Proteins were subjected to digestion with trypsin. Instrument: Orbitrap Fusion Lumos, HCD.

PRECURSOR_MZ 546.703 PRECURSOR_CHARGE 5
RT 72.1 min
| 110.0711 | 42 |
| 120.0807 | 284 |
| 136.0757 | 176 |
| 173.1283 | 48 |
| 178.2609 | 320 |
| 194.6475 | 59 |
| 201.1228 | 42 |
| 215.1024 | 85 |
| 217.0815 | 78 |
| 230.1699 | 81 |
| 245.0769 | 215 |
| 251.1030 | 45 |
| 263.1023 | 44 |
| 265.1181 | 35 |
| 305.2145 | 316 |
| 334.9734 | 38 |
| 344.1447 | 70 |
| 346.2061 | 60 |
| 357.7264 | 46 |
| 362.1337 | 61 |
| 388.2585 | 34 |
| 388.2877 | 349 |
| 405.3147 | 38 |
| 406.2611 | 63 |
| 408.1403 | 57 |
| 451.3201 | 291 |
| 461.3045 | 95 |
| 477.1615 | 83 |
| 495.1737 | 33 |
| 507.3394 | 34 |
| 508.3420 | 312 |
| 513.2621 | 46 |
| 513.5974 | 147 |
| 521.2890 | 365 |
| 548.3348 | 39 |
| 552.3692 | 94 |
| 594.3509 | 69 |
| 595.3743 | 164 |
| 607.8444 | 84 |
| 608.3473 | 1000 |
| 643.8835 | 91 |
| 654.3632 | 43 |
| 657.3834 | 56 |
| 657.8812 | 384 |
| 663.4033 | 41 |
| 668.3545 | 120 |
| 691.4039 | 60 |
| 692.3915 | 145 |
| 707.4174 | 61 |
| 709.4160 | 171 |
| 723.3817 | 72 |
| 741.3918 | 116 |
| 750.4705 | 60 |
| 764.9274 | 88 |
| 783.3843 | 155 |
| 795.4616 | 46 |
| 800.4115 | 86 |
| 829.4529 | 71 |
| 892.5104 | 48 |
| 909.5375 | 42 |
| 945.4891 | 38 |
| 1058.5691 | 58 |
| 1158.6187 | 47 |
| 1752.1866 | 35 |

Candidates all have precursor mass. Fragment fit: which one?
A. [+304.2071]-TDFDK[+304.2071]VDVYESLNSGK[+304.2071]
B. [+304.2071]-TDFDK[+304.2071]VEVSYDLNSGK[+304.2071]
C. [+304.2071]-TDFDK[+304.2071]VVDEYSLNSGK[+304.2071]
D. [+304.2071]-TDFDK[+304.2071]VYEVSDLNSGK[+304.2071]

It's C: [+304.2071]-TDFDK[+304.2071]VVDEYSLNSGK[+304.2071]. In terms of matched b and y ions, the counts are 12 for A, 10 for B, 14 for C and 10 for D.

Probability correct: 99%
Peak assignments: imm F at 120.0807 | imm Y at 136.0757 | SL-CO internal at 173.1283 | SL internal at 201.1228 | VD internal at 215.1024 | DE-CO internal at 217.0815 | DE internal at 245.0769 | YS internal at 251.1030 | DF internal at 263.1023 | cleaved tag at 305.2145 | VDE internal at 344.1447 | y4-H2O 2+ at 346.2061 | b1 at 406.2611 | DEY internal at 408.1403 | y1 at 451.3201 | DEYS internal at 495.1737 | y2 at 508.3420 | b2 at 521.2890 | DK[+304.2071] internal at 548.3348 | y3 at 595.3743 | b5 2+ at 608.3473 | b6 2+ at 657.8812 | b3 at 668.3545 | y4-H2O at 691.4039 | y4-NH3 at 692.3915 | b7 2+ at 707.4174 | y4 at 709.4160 | b8 2+ at 764.9274 | b4 at 783.3843 | b9 2+ at 829.4529 | y6-NH3 at 892.5104 | y6 at 909.5375 | b11-H2O 2+ at 945.4891